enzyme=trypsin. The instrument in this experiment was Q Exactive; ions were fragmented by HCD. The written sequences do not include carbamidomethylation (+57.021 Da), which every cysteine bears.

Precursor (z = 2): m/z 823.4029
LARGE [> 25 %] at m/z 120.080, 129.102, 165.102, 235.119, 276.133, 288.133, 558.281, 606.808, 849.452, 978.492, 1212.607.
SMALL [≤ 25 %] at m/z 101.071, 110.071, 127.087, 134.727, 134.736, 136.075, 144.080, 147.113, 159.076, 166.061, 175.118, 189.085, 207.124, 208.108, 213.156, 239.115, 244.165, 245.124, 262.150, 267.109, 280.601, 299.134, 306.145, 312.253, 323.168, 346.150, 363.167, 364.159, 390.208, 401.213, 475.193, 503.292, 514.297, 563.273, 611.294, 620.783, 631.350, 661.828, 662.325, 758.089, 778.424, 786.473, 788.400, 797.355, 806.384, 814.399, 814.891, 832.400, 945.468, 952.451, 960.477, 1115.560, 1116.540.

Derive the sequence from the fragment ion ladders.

The precursor at m/z 823.4029, charge 2+, has a neutral mass of 1644.791 Da.

y series, read from the C-terminus, starting from water plus a proton (19.018):
y1 175.118: +156.100 = R
y2 262.150: +87.032 = S
y 390.208: +128.058 = possibly Q, or A + G (order not shown)
y 503.292: +113.084 = L/I
y 631.350: +128.058 = Q
y 778.424: +147.074 = F
y 849.452: +71.028 = A
y 978.492: +129.040 = E
y 1115.560: +137.068 = H
y 1212.607: +97.047 = P
Final y -> MH+: 433.19 = a stretch that the mass alone does not identify

Reading the b ions from the N-terminus, with a proton (1.007) as the start:
b2 159.076: +158.069 = possibly A + S, or G + T (order not shown)
b3 306.145: +147.069 = F
b 797.355: +491.210 = a stretch that the mass alone does not identify

b 306.145 plus y 1212.607 differs from the neutral mass plus two protons by 128.05 = Q

The steps fix [158.069]FQPHEAFQL[128.058]SR, where a mass stands for residues that they leave open. Mass does not tell L from I, so L stands for either.

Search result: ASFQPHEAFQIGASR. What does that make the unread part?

158.069 Da is AS, whose residues add up to 158.069.
128.058 Da is GA, whose residues add up to 128.059.
Total: 1644.801 Da calculated, 1644.791 Da from the precursor.

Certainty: 0.99
Annotation: 101.071 immonium Q | 110.071 immonium H | 120.080 immonium F | 159.076 b2 | 175.118 y1 | 207.124 internal PH-CO | 235.119 internal PH | 239.115 internal HE-CO | 245.124 y2-NH3 | 262.150 y2 | 267.109 internal HE | 276.133 internal FQ | 288.133 b3-H2O | 306.145 b3 | 346.150 internal PHE-H2O | 363.167 internal SFQ | 364.159 internal PHE | 390.208 y4 | 503.292 y5 | 558.281 y10 2+ | 606.808 y11 2+ | 631.350 y6 | 661.828 y12-H2O 2+ | 662.325 y12-NH3 2+ | 778.424 y7 | 797.355 b7 | 814.399 parent-H2O 2+ | 814.891 parent-NH3 2+ | 849.452 y8 | 960.477 y9-H2O | 978.492 y9 | 1115.560 y10 | 1212.607 y11